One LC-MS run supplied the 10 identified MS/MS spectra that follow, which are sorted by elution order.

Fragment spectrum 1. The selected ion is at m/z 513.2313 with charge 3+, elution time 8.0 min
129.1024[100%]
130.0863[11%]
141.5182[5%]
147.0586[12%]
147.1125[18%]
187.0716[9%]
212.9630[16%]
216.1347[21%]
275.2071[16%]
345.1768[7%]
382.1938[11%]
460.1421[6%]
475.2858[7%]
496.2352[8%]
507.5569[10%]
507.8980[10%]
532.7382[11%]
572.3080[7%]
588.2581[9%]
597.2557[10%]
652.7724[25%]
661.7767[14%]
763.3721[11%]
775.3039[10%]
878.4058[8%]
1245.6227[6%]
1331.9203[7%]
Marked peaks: 147.1125 y1 +K | 275.2071 y2 +K | 475.2858 y4 +AE | 763.3721 y6 +C(pam)N | 382.1938 y6²⁺ | 878.4058 y7 +D | 532.7382 y9²⁺ +GE | 597.2557 y10²⁺ +E | 661.7767 y11²⁺ +E | 216.1347 b2 +SK | 345.1768 b3 +E | 775.3039 b7 | 129.1024 y1-H2O | 130.0863 y1-NH3 | 572.3080 y5-NH3 | 588.2581 y10-H2O²⁺ | 652.7724 y11-H2O²⁺ | 507.5569 parent-NH3³⁺ | 187.0716 EG internal
Plausible peptides:
- SKEEGEDC(pam)NAEKK, probability 0.99

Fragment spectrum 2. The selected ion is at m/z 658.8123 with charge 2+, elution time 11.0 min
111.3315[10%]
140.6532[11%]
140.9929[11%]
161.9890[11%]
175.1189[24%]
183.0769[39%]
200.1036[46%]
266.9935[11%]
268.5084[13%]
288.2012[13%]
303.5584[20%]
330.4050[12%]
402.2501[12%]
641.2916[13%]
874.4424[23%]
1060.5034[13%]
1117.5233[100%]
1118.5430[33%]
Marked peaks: 175.1189 y1 +R | 402.2501 y3 +VQ | 874.4424 y7 | 1060.5034 y9 +GE | 1117.5233 y10 +G | 200.1036 b2 +AQ | 183.0769 b2-NH3
Plausible peptides:
- AQGGESQQEVQR, probability 0.90

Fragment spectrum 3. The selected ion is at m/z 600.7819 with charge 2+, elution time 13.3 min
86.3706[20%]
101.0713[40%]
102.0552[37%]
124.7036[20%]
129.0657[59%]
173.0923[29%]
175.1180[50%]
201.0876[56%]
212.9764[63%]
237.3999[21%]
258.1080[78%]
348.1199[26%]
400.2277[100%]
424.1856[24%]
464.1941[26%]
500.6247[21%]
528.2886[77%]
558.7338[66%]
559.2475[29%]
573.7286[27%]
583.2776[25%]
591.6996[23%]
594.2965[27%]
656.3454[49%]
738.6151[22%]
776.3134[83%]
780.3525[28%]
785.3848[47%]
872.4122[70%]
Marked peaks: 175.1180 y1 +R | 400.2277 y4 +PGA | 528.2886 y6 +GA | 656.3454 y7 +Q | 785.3848 y8 +E | 872.4122 y9 +S | 129.0657 b2 +GA | 258.1080 b3 +E | 101.0713 a2 | 173.0923 AE-CO internal | 201.0876 AE internal | 102.0552 E immonium
Plausible peptides:
- GAEASEQGAPGAR, probability 0.99

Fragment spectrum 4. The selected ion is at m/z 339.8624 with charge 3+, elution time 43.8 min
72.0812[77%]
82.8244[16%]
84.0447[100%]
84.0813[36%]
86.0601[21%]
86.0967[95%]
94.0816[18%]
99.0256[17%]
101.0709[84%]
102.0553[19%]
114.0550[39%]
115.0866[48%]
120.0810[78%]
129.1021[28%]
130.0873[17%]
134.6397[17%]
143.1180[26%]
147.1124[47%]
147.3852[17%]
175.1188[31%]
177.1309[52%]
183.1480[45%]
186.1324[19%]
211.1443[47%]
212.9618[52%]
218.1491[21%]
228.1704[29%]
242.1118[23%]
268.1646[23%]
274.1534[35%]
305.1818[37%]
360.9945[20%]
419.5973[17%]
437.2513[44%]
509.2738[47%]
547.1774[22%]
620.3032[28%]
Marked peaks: 147.1124 y1 +K | 218.1491 y2 +A | 305.1818 y3 +S | 509.2738 y5 +GF | 268.1646 b3 +VAP | 129.1021 y1-H2O | 130.0873 y1-NH3 | 620.3032 y6-NH3 | 143.1180 a2 | 72.0812 V immonium | 84.0447 Q-NH3 immonium | 84.0813 K-NH3 immonium | 86.0967 L/I immonium | 101.0709 Q immonium | 120.0810 F immonium
Plausible peptides:
- VAPIQGFSAK, probability 0.99

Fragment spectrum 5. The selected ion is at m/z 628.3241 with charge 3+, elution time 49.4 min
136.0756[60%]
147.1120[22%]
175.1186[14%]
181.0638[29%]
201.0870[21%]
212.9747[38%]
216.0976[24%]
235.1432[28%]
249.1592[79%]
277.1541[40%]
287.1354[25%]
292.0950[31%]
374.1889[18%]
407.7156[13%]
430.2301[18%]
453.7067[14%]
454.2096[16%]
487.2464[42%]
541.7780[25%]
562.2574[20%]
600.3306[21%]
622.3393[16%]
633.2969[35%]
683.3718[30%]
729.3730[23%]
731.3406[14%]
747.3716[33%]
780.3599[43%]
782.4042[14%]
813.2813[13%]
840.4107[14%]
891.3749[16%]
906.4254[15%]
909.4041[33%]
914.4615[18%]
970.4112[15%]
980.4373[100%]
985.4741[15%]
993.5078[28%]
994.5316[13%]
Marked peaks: 147.1120 y1 +K | 430.2301 y4 +PGE | 729.3730 y7 +ELG | 914.4615 y9 +GQ | 541.7780 y11²⁺ +PA | 216.0976 b2 +TN | 287.1354 b3 +A | 487.2464 b5 +VT | 600.3306 b6 +L | 840.4107 y8-NH3
Plausible peptides:
- TNAVTLGSGPAGQELGPGEK, probability 0.90
Likely co-fragmented peptide: YLAEFATGNDR (2+), giving 175.1186 y1 | 277.1541 b2 | 562.2574 y5 | 633.2969 y6 | 780.3599 y7 | 909.4041 y8 | 980.4373 y9

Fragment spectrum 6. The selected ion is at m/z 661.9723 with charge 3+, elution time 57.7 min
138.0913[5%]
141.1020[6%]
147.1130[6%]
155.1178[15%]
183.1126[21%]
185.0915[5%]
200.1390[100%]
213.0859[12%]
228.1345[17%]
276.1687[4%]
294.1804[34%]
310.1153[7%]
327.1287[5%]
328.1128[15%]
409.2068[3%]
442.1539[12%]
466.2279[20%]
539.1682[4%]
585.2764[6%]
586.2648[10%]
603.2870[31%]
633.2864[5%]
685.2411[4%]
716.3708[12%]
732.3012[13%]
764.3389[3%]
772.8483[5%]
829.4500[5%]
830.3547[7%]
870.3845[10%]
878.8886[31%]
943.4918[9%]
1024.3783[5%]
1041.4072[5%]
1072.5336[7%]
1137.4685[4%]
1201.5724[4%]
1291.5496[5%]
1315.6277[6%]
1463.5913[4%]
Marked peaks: 147.1130 y1 +K | 294.1804 y2 +F | 409.2068 y3 +D | 466.2279 y4 +G | 603.2870 y5 +H | 716.3708 y6 +I | 829.4500 y7 +L | 943.4918 y8 +N | 1072.5336 y9 +E | 1201.5724 y10 +E | 1315.6277 y11 +N | 772.8483 y13²⁺ +ND | 830.3547 y14²⁺ +D | 878.8886 y15²⁺ +P | 228.1345 b2 +NL | 1041.4072 b9 | 276.1687 y2-H2O | 585.2764 y5-H2O | 586.2648 y5-NH3 | 764.3389 y13-NH3²⁺ | 870.3845 y15-NH3²⁺ | 1024.3783 b9-NH3 | 200.1390 a2 | 185.0915 PD-CO internal | 213.0859 PD internal | 310.1153 HGD internal | 327.1287 PDN internal | 442.1539 PDND internal | 685.2411 PDNDNE internal
Plausible peptides:
- NLPDNDNEENLIHGDFK, probability 0.99

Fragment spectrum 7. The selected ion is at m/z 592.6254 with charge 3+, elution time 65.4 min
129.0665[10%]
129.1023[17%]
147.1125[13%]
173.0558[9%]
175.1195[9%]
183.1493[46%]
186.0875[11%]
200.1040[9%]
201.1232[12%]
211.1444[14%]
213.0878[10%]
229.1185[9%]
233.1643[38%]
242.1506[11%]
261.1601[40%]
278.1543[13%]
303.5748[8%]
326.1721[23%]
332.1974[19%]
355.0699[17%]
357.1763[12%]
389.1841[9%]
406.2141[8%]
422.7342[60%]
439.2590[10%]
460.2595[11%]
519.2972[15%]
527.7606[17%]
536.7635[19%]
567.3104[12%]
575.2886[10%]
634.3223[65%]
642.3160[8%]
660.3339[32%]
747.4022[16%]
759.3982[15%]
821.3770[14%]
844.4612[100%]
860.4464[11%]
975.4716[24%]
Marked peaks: 147.1125 y1 +K | 278.1543 y2 +M | 406.2141 y3 +Q | 519.2972 y4 +I | 634.3223 y5 +D | 747.4022 y6 +I | 844.4612 y7 +P | 422.7342 y7²⁺ | 261.1601 b2 +IF | 332.1974 b3 +A | 460.2595 b4 +Q | 575.2886 b5 +D | 129.1023 y1-H2O | 389.1841 y3-NH3 | 233.1643 a2 | 173.0558 DG internal | 183.1493 PI-CO internal | 186.0875 GQ internal | 200.1040 AQ internal | 201.1232 ID-CO internal | 211.1444 PI internal | 229.1185 ID internal | 242.1506 IQ internal | 326.1721 PID internal | 357.1763 DIQ internal | 439.2590 PIDI internal | 567.3104 PIDIQ internal
Plausible peptides:
- IFAQDGDGQPIDIQMK, probability 0.99

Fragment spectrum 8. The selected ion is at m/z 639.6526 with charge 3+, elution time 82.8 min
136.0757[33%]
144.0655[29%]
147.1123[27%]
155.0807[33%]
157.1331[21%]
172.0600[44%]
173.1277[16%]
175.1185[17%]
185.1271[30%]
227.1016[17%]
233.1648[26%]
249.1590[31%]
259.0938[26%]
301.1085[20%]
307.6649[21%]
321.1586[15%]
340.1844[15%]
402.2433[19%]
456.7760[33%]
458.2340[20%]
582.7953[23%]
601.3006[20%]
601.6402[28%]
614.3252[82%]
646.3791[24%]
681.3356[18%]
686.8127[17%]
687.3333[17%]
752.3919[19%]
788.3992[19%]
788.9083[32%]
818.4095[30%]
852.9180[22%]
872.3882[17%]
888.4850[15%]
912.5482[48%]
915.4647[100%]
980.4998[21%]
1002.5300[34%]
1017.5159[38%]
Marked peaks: 175.1185 y1 +R | 402.2433 y3 +NI | 614.3252 y5 +PD | 307.6649 y5²⁺ | 818.4095 y7 +GF | 915.4647 y8 +P | 458.2340 y8²⁺ | 601.6402 y16³⁺ | 301.1085 b4
Plausible peptides:
- GGADVFVENLPGFPDNIR, probability 0.90

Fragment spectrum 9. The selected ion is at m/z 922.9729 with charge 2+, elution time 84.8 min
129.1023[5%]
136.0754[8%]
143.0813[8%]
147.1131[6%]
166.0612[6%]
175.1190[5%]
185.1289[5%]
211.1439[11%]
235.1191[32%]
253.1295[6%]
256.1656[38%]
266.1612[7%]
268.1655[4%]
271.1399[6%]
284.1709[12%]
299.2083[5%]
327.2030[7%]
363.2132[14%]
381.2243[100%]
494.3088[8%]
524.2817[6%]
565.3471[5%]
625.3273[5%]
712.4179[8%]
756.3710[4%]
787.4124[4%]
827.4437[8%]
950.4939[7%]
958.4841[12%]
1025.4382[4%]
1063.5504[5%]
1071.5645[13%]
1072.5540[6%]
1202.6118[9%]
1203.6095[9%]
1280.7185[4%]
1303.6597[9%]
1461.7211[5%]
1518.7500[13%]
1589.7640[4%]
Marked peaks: 147.1131 y1 +K | 284.1709 y2 +H | 381.2243 y3 +P | 494.3088 y4 +I | 565.3471 y5 +A | 712.4179 y6 +F | 827.4437 y7 +D | 958.4841 y8 +M | 1071.5645 y9 +I | 1202.6118 y10 +M | 1303.6597 y11 +T | 1461.7211 y13 +GT | 1518.7500 y14 +G | 1589.7640 y15 +A | 143.0813 b2 +AA | 256.1656 b3 +L | 327.2030 b4 +A | 129.1023 y1-H2O | 266.1612 y2-H2O | 363.2132 y3-H2O | 524.2817 b7-H2O | 625.3273 b8-H2O | 756.3710 b9-H2O | 299.2083 a4 | 185.1289 AL internal | 211.1439 IP internal | 235.1191 PH internal | 1203.6095 y10 M+1
Plausible peptides:
- AALAGGTTMIMDFAIPHK, probability 0.99

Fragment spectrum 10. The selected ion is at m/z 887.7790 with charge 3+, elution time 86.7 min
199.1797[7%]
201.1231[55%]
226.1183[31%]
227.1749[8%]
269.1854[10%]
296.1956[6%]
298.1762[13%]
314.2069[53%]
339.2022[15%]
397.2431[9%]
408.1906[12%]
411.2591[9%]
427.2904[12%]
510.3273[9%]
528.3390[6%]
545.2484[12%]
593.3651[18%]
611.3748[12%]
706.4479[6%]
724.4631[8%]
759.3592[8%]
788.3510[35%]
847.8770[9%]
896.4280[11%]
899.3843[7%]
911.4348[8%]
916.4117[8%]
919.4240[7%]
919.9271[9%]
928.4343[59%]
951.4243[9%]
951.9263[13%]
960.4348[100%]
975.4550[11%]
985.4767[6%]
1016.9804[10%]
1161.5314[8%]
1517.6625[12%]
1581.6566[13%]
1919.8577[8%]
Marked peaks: 408.1906 y3 +NM(ox)K | 545.2484 y4 +H | 975.4550 y8 | 1161.5314 y9 +W | 1581.6566 y13 | 847.8770 y14²⁺ +I | 1919.8577 y16 +PQ | 960.4348 y16²⁺ | 1016.9804 y17²⁺ +I | 201.1231 b2 +SL | 314.2069 b3 +L | 427.2904 b4 +L | 528.3390 b5 +T | 1517.6625 y13-CH4SO | 928.4343 y16-CH4SO²⁺ | 951.4243 y16-H2O²⁺ | 951.9263 y16-NH3²⁺ | 296.1956 b3-H2O | 510.3273 b5-H2O | 611.3748 b6-H2O | 724.4631 b7-H2O | 199.1797 LL-CO internal | 226.1183 PQ internal | 227.1749 LL internal | 339.2022 IPQ internal
Plausible peptides:
- SLLLTTIPQIGSM(ox)EWSETLHNM(ox)K, probability 0.99

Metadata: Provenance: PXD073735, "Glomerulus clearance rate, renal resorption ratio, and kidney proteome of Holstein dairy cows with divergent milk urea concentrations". The sample comes from Bos taurus. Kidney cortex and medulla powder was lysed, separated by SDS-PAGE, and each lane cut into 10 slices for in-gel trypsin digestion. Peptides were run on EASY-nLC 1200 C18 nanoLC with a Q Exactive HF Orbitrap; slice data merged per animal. Recorded for this sample: strain: German Holstein; material: kidney cortex and medulla; medium: total mixed ration, 15% crude protein. The proteins underwent trypsin digestion. Run on Q Exactive HF.